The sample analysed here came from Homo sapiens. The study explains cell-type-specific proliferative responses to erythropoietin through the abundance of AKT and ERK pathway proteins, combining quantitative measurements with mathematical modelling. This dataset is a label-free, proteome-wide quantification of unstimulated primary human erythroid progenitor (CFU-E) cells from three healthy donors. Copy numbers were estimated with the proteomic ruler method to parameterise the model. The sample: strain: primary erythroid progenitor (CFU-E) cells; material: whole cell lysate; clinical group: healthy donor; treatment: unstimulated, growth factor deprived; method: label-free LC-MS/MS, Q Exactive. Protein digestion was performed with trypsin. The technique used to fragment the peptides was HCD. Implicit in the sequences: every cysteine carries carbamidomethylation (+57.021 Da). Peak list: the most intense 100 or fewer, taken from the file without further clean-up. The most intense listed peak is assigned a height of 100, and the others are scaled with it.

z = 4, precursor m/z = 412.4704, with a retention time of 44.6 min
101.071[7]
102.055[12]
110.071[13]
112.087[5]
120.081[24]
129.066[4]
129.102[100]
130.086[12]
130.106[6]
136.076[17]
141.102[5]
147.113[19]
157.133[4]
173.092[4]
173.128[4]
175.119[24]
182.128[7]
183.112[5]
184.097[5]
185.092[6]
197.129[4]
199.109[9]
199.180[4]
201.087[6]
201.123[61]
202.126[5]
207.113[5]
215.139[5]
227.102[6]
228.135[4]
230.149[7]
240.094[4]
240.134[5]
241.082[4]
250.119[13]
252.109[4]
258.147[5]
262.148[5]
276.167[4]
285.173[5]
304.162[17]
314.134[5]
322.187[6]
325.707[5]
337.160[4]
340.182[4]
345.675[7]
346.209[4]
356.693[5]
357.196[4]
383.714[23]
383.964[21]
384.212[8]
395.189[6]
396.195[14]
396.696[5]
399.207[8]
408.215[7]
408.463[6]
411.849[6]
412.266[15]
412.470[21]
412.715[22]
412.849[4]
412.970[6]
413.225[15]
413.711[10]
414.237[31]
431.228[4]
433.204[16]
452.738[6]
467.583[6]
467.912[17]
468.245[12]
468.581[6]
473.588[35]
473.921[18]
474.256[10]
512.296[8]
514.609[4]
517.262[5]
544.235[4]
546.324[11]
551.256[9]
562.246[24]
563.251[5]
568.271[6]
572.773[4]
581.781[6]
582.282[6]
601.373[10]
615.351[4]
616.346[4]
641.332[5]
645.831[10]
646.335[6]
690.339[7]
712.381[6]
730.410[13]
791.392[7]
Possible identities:
1) DIKKEEITKEEER	firm, 99%
Precursor error: +0.1 ppm
Bond coverage: 12 of 12
Protein: RNA-binding protein 26 (RBM26, Q5T8P6)
Fragment annotation: a2 (201.123), y11+++ (473.588), y1 (175.119), y4 (562.246), y12++++ (383.714), y12++++ iso1 (383.964), prec++++ (412.470), y11+++ iso1 (473.921), y2 (304.162), y3 (433.204), y6++ (396.195), imm. E (102.055), y10++ (645.831), y11+++ iso2 (474.256), y12++++ iso2 (384.212), prec-NH3++++ (408.215), y5++ (345.675), y5 (690.339), y6 (791.392), y9++ iso1 (582.282), y9++ (581.781), y7++ (452.738), prec-NH3++++ iso1 (408.463), y10++ iso1 (646.335), imm. R-NH3 (112.087), y6++ iso1 (396.696), y8++ (517.262), y4 iso1 (563.251), a2 iso1 (202.126), y4-H2O (544.235), y5-NH3++ (337.160), y9-H2O++ (572.773), b3-NH3 (340.182)